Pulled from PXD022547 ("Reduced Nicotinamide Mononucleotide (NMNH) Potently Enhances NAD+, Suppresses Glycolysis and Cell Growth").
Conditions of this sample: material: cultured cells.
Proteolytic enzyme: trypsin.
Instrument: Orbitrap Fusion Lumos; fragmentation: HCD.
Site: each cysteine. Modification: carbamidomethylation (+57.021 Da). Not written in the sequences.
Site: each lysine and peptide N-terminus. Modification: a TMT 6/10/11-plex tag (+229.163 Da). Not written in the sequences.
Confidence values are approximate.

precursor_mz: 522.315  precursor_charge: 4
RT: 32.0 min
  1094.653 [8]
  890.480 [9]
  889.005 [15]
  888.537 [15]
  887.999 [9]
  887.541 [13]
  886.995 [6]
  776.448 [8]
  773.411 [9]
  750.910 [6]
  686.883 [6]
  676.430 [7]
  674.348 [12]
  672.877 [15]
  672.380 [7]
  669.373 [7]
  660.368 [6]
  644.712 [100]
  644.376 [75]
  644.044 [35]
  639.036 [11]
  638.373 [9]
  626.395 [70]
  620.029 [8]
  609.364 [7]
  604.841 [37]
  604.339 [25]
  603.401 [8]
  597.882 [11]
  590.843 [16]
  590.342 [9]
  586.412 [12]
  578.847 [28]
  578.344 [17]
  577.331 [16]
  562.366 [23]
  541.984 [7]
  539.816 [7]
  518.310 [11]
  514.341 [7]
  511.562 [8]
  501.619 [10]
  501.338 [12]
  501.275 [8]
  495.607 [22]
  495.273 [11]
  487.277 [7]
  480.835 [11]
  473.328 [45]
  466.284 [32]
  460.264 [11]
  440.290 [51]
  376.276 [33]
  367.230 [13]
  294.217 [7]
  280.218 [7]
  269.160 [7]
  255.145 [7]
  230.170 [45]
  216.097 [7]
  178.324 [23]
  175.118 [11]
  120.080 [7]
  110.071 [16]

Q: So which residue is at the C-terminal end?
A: It is lysine (K).

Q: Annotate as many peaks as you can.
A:
y_1 376.276
y_2 473.328
y_3 586.412
y_5^2 440.290
y_7^2 578.344
b_1^2 294.217
b_4^2 466.284
b_5^2 539.816
b_6^2 604.339
immonium H 110.071
immonium F 120.080
tag ion 230.170
b_6^2 isotope 604.841

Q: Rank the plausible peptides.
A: KQTDFEHRIPK (0.99)

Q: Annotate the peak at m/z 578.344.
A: mz=578.344; ion=y_7^2; description=the last 7 residues (FEHRIPK), charge 2+

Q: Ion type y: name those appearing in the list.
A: y1, y2, y3, y5 and y7.